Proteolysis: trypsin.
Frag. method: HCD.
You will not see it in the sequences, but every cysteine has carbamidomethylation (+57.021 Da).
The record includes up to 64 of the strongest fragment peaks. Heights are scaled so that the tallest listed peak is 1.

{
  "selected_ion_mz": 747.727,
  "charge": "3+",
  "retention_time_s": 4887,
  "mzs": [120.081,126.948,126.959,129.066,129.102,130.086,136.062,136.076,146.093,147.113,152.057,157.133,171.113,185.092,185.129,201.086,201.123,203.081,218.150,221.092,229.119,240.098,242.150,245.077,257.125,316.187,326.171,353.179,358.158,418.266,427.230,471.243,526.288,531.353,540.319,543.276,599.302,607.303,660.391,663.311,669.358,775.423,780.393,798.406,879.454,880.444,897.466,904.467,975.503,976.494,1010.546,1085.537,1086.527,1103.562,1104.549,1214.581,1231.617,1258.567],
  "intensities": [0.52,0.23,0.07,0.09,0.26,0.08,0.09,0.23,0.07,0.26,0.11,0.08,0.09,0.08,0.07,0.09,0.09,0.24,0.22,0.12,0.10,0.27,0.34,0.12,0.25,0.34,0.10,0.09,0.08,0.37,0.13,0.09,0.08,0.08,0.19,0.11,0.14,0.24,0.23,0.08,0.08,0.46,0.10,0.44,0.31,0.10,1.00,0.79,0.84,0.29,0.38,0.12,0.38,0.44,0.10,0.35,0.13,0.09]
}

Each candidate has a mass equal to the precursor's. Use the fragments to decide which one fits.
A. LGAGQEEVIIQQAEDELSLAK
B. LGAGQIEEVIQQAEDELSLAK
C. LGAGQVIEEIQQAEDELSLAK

Best fit: B
A count of matched b and y ions gives 15 for A, 18 for B and 16 for C.

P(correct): 99%
Peaks accounted for: internal GA = 129.066; y1-H2O = 129.102; y1-NH3 = 130.086; y1 = 147.113; internal LA-CO = 157.133; b2 = 171.113; internal LA = 185.129; internal AE = 201.086; y2-NH3 = 201.123; y2 = 218.150; internal EV = 229.119; b3 = 242.150; internal ED = 245.077; internal QQ = 257.125; internal EEV = 358.158; y4 = 418.266; b5 = 427.230; internal IEEV = 471.243; y5 = 531.353; b6 = 540.319; y10-H2O++ = 543.276; y11-H2O++ = 607.303; y6 = 660.391; b7 = 669.358; y7 = 775.423; b8-H2O = 780.393; b8 = 798.406; b9-H2O = 879.454; b9-NH3 = 880.444; b9 = 897.466; y8 = 904.467; y9 = 975.503; b10 = 1010.546; y10-H2O = 1085.537; y10-NH3 = 1086.527; y10 = 1103.562; y11-NH3 = 1214.581; y11 = 1231.617